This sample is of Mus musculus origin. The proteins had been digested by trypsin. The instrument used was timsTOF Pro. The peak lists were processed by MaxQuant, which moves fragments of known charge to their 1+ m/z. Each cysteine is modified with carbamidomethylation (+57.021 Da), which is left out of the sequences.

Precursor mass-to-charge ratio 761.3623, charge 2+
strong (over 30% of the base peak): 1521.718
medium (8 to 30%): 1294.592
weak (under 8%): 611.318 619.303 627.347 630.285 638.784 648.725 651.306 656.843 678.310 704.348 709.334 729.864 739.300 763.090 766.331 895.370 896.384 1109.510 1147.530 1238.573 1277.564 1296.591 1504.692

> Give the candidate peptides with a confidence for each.
NIGQK[hydroxyisobutyryl]EDFEEAR, probability 90%

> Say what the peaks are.
627.35	b5
630.29	b10-NH3++
638.78	b10++
651.31	y5
704.35	y11++
766.33	y6
895.37	y7
1109.51	y8
1147.53	b9
1277.56	y10-NH3
1294.59	y10
1521.72	prec

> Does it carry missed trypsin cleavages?
No missed sites.

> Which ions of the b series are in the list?
b5, b9 and b10.

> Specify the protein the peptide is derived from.
Argininosuccinate synthase (Ass1, P16460), residues 37 to 48.

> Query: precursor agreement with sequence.
Calc. m/z 761.3626, error -0.4 ppm.